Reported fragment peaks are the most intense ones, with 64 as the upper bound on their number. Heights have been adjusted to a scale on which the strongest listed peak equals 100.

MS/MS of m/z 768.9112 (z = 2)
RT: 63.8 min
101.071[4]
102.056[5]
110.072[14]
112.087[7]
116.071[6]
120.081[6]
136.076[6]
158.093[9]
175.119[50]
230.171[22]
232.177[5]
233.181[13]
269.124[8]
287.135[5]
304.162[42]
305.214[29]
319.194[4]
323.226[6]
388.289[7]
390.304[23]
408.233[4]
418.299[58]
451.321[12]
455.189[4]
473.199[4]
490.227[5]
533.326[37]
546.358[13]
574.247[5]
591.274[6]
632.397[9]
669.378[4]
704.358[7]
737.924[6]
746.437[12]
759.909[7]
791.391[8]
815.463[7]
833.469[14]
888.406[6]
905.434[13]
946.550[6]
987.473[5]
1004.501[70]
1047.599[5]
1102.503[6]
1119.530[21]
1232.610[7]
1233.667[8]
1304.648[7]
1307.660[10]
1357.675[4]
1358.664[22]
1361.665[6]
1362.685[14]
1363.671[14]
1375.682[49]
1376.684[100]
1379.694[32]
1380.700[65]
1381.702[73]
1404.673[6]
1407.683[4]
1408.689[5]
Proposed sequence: (tmtpro)-LDVNSLTGEER
Assignment confidence: high
Modifications: a TMTpro tag on the N-terminus
Molecular formula: C58[13C]7H110N16[15N]2O24
Calculated monoisotopic mass: 1535.8116 Da
Share of listed intensity explained: 47%
Bonds covered: 9 of 10
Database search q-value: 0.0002
Protein match: Chromodomain-helicase-DNA-binding protein 9 (CHD9, Q3L8U1)
Protein's organism: Homo sapiens
Peak identities: {"immonium E": 102.056, "immonium R-NH3": 112.087, "y1-NH3": 158.093, "y1": 175.119, "y2-NH3": 287.135, "y2": 304.162, "tag ion": 305.214, "a1": 390.304, "b1": 418.299, "y4-NH3": 473.199, "y4": 490.227, "b2": 533.326, "y5-NH3": 574.247, "y5": 591.274, "b3": 632.397, "y6": 704.358, "b4": 746.437, "precursor-H2O²⁺": 759.909, "y7": 791.391, "b5-H2O": 815.463, "b5": 833.469, "y8-NH3": 888.406, "y8": 905.434, "b6": 946.550, "y9-NH3": 987.473, "y9": 1004.501, "b7": 1047.599, "y10-NH3": 1102.503, "y10": 1119.530, "b9": 1233.667}

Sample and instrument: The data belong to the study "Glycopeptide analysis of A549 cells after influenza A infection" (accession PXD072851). The peptides result from digestion with trypsin. MS/MS fragmentation: HCD.